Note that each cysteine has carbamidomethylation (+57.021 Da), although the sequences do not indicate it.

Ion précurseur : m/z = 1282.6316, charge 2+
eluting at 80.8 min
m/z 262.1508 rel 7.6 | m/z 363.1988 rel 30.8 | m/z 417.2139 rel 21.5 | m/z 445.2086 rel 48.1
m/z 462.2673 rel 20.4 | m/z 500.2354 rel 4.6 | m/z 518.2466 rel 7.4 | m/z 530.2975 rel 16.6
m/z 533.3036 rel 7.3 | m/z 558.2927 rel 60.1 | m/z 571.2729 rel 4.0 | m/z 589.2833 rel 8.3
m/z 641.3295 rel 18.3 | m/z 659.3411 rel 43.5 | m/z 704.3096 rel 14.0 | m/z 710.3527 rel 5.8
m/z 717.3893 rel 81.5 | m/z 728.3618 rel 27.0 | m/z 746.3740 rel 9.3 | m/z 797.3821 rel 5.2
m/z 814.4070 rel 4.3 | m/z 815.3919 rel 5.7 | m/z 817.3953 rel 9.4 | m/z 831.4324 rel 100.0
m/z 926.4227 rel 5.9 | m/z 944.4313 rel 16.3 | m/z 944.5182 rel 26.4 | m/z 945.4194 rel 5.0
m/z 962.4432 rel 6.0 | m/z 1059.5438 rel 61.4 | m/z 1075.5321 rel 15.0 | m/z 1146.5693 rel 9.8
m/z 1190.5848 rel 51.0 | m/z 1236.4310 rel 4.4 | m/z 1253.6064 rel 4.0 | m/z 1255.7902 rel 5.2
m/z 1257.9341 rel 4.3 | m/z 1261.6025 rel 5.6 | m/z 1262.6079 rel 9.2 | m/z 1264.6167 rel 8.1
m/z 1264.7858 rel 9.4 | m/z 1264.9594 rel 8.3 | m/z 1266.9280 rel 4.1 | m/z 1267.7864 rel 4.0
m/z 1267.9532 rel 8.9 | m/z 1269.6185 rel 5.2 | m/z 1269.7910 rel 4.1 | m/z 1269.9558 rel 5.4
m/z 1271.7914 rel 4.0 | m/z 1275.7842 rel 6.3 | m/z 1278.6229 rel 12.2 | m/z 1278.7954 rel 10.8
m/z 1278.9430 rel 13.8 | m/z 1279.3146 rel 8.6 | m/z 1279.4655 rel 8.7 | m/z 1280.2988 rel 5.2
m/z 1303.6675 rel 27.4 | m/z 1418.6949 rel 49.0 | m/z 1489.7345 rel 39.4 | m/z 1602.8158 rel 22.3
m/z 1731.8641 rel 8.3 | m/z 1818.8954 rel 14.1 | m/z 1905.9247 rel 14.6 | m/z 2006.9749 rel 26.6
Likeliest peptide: (-17.03)-QGYLITSSELADLMDINPSAVTSR 0.99
PTMs: cyclisation to pyroglutamate on the N-terminus; Elemental formula: C110H178N28O40S; Monoisotopic mass: 2563.2476 Da; Error: +0.4 ppm; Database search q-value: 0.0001; Taxon: Synechocystis sp.; Measured neutral mass: 2563.249 Da
Annotation: 262.1508 y2, 363.1988 y3, 417.2139 a4, 445.2086 b4, 462.2673 y4, 530.2975 a5, 533.3036 y5, 558.2927 b5, 641.3295 b6-H2O, 659.3411 b6, 717.3893 y7, 728.3618 b7-H2O, 746.3740 b7, 814.4070 y8-NH3, 815.3919 b8-H2O, 831.4324 y8, 944.4313 b9-H2O, 944.5182 y9, 945.4194 b9-NH3, 962.4432 b9, 1059.5438 y10, 1075.5321 b10, 1146.5693 b11, 1190.5848 y11, 1261.6025 b12, 1303.6675 y12, 1418.6949 y13, 1489.7345 y14, 1602.8158 y15, 1731.8641 y16, 1818.8954 y17, 1905.9247 y18, 2006.9749 y19

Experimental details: Taxonomy: Synechocystis sp. PCC 6803 substr. GT-I. Sample details: strain: PCC 6803 substrain GT-I; material: cells; medium: BG-11; setting: turbidostat photobioreactor, artificial day-night light regime, 7% CO2. The proteins underwent trypsin digestion. The spectra come from Q Exactive HF, and fragmentation was by HCD.